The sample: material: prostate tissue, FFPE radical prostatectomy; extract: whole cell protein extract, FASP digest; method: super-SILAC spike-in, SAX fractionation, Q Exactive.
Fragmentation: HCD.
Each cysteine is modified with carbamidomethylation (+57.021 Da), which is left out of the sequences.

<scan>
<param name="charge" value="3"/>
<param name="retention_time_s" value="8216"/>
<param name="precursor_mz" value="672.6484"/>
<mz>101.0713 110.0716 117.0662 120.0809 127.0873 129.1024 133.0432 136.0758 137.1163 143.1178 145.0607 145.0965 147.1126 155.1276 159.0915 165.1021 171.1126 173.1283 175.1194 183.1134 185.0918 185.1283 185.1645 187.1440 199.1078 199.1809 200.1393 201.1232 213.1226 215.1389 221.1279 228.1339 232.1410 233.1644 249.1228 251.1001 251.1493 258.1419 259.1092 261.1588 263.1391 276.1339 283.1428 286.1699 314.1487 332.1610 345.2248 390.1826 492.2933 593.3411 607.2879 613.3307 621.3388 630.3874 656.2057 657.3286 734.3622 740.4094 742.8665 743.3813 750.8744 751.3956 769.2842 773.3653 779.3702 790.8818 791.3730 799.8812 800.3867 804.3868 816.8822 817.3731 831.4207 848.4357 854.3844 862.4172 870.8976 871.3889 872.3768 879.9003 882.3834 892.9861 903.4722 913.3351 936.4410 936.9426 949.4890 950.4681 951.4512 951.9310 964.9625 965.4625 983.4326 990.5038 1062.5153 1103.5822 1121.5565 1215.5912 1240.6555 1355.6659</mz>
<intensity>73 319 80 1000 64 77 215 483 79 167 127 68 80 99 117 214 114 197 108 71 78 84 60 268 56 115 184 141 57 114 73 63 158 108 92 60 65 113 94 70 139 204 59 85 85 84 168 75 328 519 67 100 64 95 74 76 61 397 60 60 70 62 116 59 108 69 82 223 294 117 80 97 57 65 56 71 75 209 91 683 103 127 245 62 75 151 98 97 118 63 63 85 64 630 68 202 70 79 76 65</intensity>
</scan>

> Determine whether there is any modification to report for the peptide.
No, none to report.

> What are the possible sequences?
SGLCNEDHLSYFTFIGR (99%)

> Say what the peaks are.
imm. F = 120.08, y14²⁺ = 879.90, y8 = 990.50, y5 = 593.34, imm. Y = 136.08, y6 = 740.41, y4 = 492.29, imm. H = 110.07, y13²⁺ 13C = 800.39, y7 = 903.47, y13²⁺ = 799.88, imm. C(cam) = 133.04, y14-NH3²⁺ = 871.39, y9 = 1103.58, int(LS-CO) = 173.13, y3 = 345.22, int(GL-CO) = 143.12, y2 = 232.14, y15²⁺ 13C = 936.94, int(LS) = 201.12, b2 = 145.06, int(GL) = 171.11, b3 = 258.14, y1 = 175.12, int(FI-CO) = 233.16, int(FT) = 249.12, y16²⁺ 13C = 965.46, y13-NH3²⁺ = 791.37, a2 = 117.07, y10 = 1240.66, y15²⁺ = 936.44, y14-H2O²⁺ = 870.90, int(FT-CO) = 221.13, int(LS-H2O) = 183.11, int(FI) = 261.16, y13-H2O²⁺ = 790.88, y11 = 1355.67, int(HL) = 251.15, y16²⁺ = 964.96, y12²⁺ = 742.87

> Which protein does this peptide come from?
E3 ubiquitin-protein ligase NEDD4-like (NEDD4L, Q96PU5), residues 699 to 715.